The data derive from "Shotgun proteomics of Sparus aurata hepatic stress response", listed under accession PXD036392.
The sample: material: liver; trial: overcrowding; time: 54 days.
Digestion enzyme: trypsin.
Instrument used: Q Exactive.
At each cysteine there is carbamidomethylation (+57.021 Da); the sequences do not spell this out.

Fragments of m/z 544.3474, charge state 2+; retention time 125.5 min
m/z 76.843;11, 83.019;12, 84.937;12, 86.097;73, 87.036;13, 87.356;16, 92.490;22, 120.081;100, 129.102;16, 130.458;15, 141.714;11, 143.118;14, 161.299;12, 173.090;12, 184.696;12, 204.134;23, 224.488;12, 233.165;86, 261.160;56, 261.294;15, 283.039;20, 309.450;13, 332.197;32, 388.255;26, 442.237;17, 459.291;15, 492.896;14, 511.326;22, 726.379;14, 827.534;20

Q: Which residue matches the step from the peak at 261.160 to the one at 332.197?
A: The gap comes to 71.037. The residue that fits is alanine (A), residue mass 71.037.

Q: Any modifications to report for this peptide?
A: The answer is no.

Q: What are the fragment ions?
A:
  204.134 y2 +GK
  388.255 y4 +AL
  459.291 y5 +A
  827.534 y9
  261.160 b2 +FL
  332.197 b3 +A
  129.102 y1-H2O
  233.165 a2
  86.097 Imm-L/I
  120.081 Imm-F

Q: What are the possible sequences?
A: FLAVVVAALGK
Confidence: high, 99%
Competing matches: nothing close

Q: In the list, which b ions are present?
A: b2 and b3.